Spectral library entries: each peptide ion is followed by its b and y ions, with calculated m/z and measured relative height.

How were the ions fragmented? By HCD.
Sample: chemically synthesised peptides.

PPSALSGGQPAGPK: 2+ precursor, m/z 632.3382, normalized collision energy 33
```
(147.11 1.00) y1
(195.11 0.13) b2
(244.17 0.32) y2
(282.14 0.07) b3
(301.19 0.35) y3
(353.18 0.17) b4
(372.22 0.06) y4
(466.27 0.07) b5
(469.28 0.35) y5
(535.29 0.05) y12^2
(553.30 0.07) b6
(583.81 0.49) y13^2
(610.32 0.11) b7
(711.38 0.20) y8
(795.40 0.18) b9
(798.41 0.35) y9
(911.49 0.11) y10
(982.53 0.12) y11
(1020.51 0.08) b12
(1069.56 0.14) y12
(1117.56 0.27) b13
(1166.62 0.14) y13
```

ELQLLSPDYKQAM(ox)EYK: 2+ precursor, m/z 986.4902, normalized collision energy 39
```
(147.11 0.14) y1
(243.13 0.25) b2
(310.18 0.25) y2
(371.19 1.00) b3
(484.28 0.21) b4
(586.25 0.07) y4
(597.36 0.02) b5
(657.29 0.10) y5
(785.35 0.06) y6
(801.40 0.02) y13^2
(913.44 0.02) b15^2
(913.44 0.02) y7
(1076.51 0.03) y8
(1288.59 0.04) y10
```

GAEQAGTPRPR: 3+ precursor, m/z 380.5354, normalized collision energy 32
```
(129.07 0.69) b2
(175.12 0.50) y1
(263.17 0.24) y4^2
(272.17 0.21) y2
(342.20 0.44) y6^2
(377.72 1.00) y7^2
(441.75 0.71) y8^2
(506.27 0.55) y9^2
(525.33 0.19) y4
(683.39 0.10) y6
(754.43 0.12) y7
```

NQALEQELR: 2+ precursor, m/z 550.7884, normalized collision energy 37
```
(175.12 0.24) y1
(243.11 0.50) b2
(273.16 0.01) y4^2
(288.20 0.32) y2
(314.15 0.24) b3
(394.22 0.01) y6^2
(417.25 0.10) y3
(427.23 0.01) b4
(545.30 0.37) y4
(674.35 0.53) y5
(684.33 0.02) b6
(787.43 0.71) y6
(858.47 1.00) y7
(986.53 0.01) y8
```

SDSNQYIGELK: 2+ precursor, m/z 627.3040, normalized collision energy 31
```
(147.11 0.26) y1
(203.07 0.50) b2
(260.20 0.55) y2
(280.18 0.01) y5^2
(290.10 0.13) b3
(389.24 0.07) y3
(404.14 0.14) b4
(425.74 0.02) y7^2
(446.26 1.00) y4
(482.76 0.02) y8^2
(526.27 0.01) y9^2
(532.20 0.09) b5
(559.34 0.60) y5
(583.79 0.01) y10^2
(695.26 0.05) b6
(722.41 0.78) y6
(808.35 0.01) b7
(850.47 0.23) y7
(865.37 0.01) b8
(964.51 0.17) y8
(994.41 0.01) b9
(1051.54 0.21) y9
(1166.57 0.02) y10
```

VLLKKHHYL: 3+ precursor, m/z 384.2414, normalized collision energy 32
```
(132.10 0.09) y1
(213.16 0.18) b2
(285.15 0.02) y4^2
(295.17 0.51) y2
(349.19 0.03) y5^2
(413.24 0.70) y6^2
(428.78 0.02) b7^2
(432.22 1.00) y3
(469.78 0.76) y7^2
(526.32 0.35) y8^2
(569.28 0.52) y4
(697.38 0.60) y5
(825.47 0.55) y6
(938.56 0.12) y7
```

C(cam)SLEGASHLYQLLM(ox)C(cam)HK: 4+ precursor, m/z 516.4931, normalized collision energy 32
```
(147.11 0.56) y1
(248.07 0.54) b2
(284.17 0.24) y2
(296.12 0.06) y4^2
(352.66 0.18) y5^2
(361.15 0.17) b3
(409.21 0.12) y6^2
(421.68 0.14) b8^2
(444.20 0.39) y3
(473.24 0.10) y7^2
(478.22 0.18) b9^2
(490.20 0.14) b4
(525.26 0.34) y13^3
(554.77 0.12) y8^2
(559.75 0.14) b10^2
(568.27 0.34) y14^3
(591.24 1.00) y4
(611.31 0.07) y9^2
(623.78 0.31) b11^2
(679.84 0.08) y10^2
(704.32 0.65) y5
(723.36 0.17) y11^2
(787.38 0.70) y13^2
(817.41 0.31) y6
(842.35 0.07) b8
(851.91 0.50) y14^2
(945.46 0.10) y7
(955.43 0.06) b9
(1108.53 0.14) y8
(1118.49 0.14) b10
(1221.61 0.06) y9
(1246.55 0.06) b11
```